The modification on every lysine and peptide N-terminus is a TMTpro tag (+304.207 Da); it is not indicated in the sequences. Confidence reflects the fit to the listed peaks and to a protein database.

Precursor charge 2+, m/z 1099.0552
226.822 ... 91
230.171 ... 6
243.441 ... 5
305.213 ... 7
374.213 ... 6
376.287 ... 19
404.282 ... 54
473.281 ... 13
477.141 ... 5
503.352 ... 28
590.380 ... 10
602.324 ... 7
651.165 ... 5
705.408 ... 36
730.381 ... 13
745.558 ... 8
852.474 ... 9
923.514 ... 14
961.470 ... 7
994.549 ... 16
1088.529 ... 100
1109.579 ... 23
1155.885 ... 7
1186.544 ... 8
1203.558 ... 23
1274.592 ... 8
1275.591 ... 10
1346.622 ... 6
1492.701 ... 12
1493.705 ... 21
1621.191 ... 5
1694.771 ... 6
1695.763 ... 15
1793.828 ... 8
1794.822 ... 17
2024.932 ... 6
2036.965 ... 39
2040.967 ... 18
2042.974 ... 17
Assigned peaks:
| m/z | ion |
|---|---|
| 374.213 | y_4 |
| 473.281 | y_5 +V |
| 602.324 | y_6 +E |
| 730.381 | y_7 +Q |
| 1088.529 | y_11 |
| 1203.558 | y_12 +N(+0.98) |
| 1274.592 | y_13 +A |
| 1492.701 | y_15 +FA |
| 1694.771 | y_17 +SD |
| 1793.828 | y_18 +V |
| 404.282 | b_1 +V |
| 503.352 | b_2 +V |
| 590.380 | b_3 +S |
| 705.408 | b_4 +D |
| 852.474 | b_5 +F |
| 923.514 | b_6 +A |
| 994.549 | b_7 +A |
| 1109.579 | b_8 +N(+0.98) |
| 376.287 | a_1 |
| 305.213 | tag ion |
| 1275.591 | y_13 M+1 |
| 1493.705 | y_15 M+1 |
| 1794.822 | y_18 M+1 |
Peptide candidates:
* VVSDFAAN(+0.98)GATEQEVAAGR (high)
Chemical formula: C87[13C]7H150N24[15N]2O34
Error: -1.1 ppm
Share of listed intensity explained: 65%
Backbone bonds with an ion: 12 of 18
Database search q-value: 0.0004
Protein: Peptidase, M16 family (Bd1078, Q6MNZ4)
Position in protein: 368-386
Observed mass: 2196.096 Da

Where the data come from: Protein cleavage by trypsin. Data were collected on Orbitrap Fusion Lumos.